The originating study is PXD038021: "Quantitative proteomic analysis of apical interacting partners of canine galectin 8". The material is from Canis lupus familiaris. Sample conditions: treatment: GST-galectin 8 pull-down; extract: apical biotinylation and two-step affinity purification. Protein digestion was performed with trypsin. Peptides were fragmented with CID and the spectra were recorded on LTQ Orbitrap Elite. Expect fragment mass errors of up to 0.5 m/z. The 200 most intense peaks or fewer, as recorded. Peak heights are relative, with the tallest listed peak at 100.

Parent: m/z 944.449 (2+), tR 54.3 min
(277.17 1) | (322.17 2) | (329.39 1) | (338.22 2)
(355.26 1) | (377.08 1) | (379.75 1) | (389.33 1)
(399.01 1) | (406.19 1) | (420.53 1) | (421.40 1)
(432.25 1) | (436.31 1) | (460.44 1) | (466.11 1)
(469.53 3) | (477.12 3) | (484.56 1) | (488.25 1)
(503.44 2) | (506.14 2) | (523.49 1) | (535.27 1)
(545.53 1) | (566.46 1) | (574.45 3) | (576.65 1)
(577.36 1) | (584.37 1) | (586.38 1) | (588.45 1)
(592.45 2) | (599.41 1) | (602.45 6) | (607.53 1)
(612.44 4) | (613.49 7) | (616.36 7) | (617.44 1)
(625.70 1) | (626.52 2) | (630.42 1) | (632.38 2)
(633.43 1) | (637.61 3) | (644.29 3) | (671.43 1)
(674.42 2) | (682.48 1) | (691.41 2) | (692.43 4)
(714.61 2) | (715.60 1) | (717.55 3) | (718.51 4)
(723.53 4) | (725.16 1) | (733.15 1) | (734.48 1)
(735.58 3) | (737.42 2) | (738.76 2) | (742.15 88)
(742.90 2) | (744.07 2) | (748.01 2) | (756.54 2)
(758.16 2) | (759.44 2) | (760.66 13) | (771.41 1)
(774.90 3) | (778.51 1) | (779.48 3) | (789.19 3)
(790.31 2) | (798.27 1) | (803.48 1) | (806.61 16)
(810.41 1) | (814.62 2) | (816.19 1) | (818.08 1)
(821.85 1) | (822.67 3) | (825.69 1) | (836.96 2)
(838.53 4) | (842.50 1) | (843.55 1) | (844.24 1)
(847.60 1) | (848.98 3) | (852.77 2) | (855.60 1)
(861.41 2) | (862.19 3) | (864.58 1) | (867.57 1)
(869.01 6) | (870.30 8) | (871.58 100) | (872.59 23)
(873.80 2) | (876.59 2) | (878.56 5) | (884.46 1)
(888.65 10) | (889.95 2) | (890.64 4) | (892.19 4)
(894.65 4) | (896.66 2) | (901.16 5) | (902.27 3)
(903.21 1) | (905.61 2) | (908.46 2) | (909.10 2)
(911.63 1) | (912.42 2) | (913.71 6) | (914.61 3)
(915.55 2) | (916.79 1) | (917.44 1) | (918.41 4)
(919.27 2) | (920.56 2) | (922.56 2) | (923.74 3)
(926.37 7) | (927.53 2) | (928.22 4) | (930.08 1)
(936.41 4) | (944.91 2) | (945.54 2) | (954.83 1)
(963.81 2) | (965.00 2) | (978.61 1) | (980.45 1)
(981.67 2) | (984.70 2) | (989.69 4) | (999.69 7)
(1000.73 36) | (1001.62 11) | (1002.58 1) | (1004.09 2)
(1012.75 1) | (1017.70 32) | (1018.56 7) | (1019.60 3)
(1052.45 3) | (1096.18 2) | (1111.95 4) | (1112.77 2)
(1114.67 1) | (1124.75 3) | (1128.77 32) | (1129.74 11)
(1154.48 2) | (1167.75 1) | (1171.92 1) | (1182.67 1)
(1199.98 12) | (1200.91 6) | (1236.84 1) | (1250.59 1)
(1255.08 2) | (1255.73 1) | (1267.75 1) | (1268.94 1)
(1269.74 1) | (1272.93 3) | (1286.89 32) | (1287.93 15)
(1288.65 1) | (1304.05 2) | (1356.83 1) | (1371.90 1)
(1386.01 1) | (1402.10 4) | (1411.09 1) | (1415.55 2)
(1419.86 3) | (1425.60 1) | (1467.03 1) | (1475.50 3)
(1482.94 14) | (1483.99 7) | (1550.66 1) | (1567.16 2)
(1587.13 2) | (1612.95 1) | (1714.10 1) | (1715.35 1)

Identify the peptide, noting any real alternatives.
FEEPVSAQEPGTFFFR - 99%

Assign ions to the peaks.
469.53 y3 | 717.55 y5 | 871.58 y7 | 1000.73 y8 | 1128.77 y9 | 1199.98 y10 | 1286.89 y11 | 1482.94 y13 | 742.15 y13(2+) | 806.61 y14(2+) | 503.44 b4 | 602.45 b5 | 760.66 b7 | 888.65 b8 | 1017.70 b9 | 1272.93 b12 | 1419.86 b13 | 999.69 b9-H2O | 574.45 a5 | 989.69 a9 | 872.59 y7+i | 1001.62 y8+i | 1018.56 b9+i | 1129.74 y9+i | 1200.91 y10+i | 1287.93 y11+i | 1483.99 y13+i